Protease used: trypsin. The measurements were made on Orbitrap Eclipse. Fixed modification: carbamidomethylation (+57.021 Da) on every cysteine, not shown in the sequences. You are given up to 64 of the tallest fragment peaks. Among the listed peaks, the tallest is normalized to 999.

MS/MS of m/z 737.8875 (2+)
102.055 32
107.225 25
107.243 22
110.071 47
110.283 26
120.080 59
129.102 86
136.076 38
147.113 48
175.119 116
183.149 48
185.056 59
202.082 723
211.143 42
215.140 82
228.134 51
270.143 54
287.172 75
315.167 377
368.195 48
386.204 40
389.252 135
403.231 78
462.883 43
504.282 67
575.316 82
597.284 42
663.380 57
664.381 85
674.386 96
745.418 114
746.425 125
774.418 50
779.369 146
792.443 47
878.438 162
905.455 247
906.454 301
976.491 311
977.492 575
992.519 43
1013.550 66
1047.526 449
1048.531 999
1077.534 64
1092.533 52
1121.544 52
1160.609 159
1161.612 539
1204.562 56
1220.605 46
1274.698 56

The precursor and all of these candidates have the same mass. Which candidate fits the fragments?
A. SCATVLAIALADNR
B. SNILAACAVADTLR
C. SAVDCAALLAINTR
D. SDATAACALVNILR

Selected: B, SNILAACAVADTLR.

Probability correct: 99%
Marked peaks:
  175.119 y1
  389.252 y3
  504.282 y4
  575.316 y5
  674.386 y6
  745.418 y7
  905.455 y8
  976.491 y9
  1047.526 y10
  1160.609 y11
  202.082 b2
  315.167 b3
  185.056 b2-NH3
  287.172 a3
  215.140 internal TL
  228.134 internal NI